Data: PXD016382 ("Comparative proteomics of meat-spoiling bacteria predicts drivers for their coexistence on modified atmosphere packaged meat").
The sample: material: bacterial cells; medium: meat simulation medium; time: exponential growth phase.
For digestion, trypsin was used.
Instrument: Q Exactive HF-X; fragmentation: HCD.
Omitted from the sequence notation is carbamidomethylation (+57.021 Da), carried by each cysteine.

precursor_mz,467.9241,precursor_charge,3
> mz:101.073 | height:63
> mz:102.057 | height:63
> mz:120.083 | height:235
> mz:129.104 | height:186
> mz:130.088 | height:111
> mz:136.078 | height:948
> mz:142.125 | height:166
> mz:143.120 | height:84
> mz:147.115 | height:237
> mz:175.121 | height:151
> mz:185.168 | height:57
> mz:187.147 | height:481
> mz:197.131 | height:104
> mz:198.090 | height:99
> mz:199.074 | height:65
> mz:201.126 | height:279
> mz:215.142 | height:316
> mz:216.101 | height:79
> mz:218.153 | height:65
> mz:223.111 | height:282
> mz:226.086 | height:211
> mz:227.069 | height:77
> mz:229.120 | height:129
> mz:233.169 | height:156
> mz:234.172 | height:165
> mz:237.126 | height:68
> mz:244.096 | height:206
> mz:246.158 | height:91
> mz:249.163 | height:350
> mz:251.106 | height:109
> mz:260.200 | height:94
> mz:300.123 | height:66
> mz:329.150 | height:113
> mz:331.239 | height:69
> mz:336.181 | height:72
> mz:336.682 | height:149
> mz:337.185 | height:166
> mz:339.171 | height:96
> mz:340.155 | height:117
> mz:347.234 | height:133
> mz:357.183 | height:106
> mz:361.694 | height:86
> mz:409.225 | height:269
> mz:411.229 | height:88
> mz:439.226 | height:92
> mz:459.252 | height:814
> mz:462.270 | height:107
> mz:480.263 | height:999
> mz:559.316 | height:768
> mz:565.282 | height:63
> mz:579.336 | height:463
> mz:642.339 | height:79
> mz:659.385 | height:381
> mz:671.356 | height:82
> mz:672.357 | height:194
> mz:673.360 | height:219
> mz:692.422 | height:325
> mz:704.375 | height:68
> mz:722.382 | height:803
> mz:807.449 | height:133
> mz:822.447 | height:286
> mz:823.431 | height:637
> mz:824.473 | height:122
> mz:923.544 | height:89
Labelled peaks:
imm Y 136.078
y6-NH3 692.422
a2 201.126
y1 147.115
y1-H2O 129.104
y7-NH3 807.449
b2 229.120
y7 824.473
y1-NH3 130.088
y2 260.200
y8 923.544
imm E 102.057
Putative peptide: VESYVDNHVVLK (0.90)
Mods: none | Theoretical neutral mass: 1400.7300 Da | Cleavages seen: 5 of 11 | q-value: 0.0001 | Residues the ladder does not order: V1-E2, S3-Y4, D6-V10